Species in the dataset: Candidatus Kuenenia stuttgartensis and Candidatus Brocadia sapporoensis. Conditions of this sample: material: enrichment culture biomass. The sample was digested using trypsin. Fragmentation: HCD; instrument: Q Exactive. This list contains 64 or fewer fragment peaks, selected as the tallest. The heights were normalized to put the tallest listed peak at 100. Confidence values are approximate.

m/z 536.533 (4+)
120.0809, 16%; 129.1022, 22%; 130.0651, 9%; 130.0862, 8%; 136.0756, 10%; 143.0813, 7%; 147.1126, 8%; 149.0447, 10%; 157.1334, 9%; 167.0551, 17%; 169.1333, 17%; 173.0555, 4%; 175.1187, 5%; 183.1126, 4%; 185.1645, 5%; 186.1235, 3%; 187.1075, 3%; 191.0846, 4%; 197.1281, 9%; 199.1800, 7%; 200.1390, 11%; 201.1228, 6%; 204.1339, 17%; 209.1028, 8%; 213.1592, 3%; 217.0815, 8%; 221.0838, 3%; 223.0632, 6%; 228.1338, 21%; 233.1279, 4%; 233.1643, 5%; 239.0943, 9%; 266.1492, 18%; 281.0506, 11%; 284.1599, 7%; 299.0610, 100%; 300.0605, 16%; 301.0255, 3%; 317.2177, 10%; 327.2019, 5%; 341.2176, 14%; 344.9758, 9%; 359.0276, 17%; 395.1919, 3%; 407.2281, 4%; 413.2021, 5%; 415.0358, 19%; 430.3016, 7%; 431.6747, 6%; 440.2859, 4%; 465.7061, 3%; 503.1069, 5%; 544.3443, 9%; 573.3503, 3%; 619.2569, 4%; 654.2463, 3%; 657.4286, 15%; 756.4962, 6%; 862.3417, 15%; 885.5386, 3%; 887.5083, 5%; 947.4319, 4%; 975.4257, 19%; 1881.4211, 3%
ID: AHTGHDENIPVSEVINLIGK 99%
Modified residues: none | Calculated mass: 2142.1069 Da | Share of listed intensity explained: 35% | Backbone bonds with an ion: 12 of 19 | Protein's organism: Kuenenia stuttgartiensis | Order not shown by the fragments: A1-H2, T3-D6, E7-N8, P10-S12
Assigned peaks:
120.0809, 16% "n/a"; 129.1022, 22% "y1-H2O"; 130.0651, 9% "n/a"; 130.0862, 8% "y1-NH3"; 136.0756, 10% "n/a"; 143.0813, 7% "n/a"; 147.1126, 8% "y1"; 149.0447, 10% "n/a"; 157.1334, 9% "n/a"; 167.0551, 17% "n/a"; 169.1333, 17% "n/a"; 173.0555, 4% "n/a"; 175.1187, 5% "n/a"; 183.1126, 4% "n/a"; 185.1645, 5% "n/a"; 186.1235, 3% "y2-H2O"; 187.1075, 3% "y2-NH3"; 191.0846, 4% "n/a"; 197.1281, 9% "n/a"; 199.1800, 7% "n/a"; 200.1390, 11% "n/a"; 201.1228, 6% "n/a"; 204.1339, 17% "y2"; 209.1028, 8% "b2"; 213.1592, 3% "n/a"; 217.0815, 8% "n/a"; 221.0838, 3% "n/a"; 223.0632, 6% "n/a"; 228.1338, 21% "n/a"; 233.1279, 4% "n/a"; 233.1643, 5% "n/a"; 239.0943, 9% "n/a"; 266.1492, 18% "int(PVS-H2O)"; 281.0506, 11% "n/a"; 284.1599, 7% "int(PVS)"; 299.0610, 100% "n/a"; 300.0605, 16% "n/a"; 301.0255, 3% "n/a"; 317.2177, 10% "y3"; 327.2019, 5% "int(VIN)"; 341.2176, 14% "int(INL)"; 344.9758, 9% "n/a"; 359.0276, 17% "n/a"; 395.1919, 3% "n/a"; 407.2281, 4% "n/a"; 413.2021, 5% "int(PVSE)"; 415.0358, 19% "n/a"; 430.3016, 7% "y4"; 431.6747, 6% "b8++"; 440.2859, 4% "int(VINL)"; 465.7061, 3% "n/a"; 503.1069, 5% "n/a"; 544.3443, 9% "y5"; 573.3503, 3% "n/a"; 619.2569, 4% "b6"; 654.2463, 3% "n/a"; 657.4286, 15% "y6"; 756.4962, 6% "y7"; 862.3417, 15% "b8"; 885.5386, 3% "y8"; 887.5083, 5% "n/a"; 947.4319, 4% "a9"; 975.4257, 19% "b9"; 1881.4211, 3% "n/a"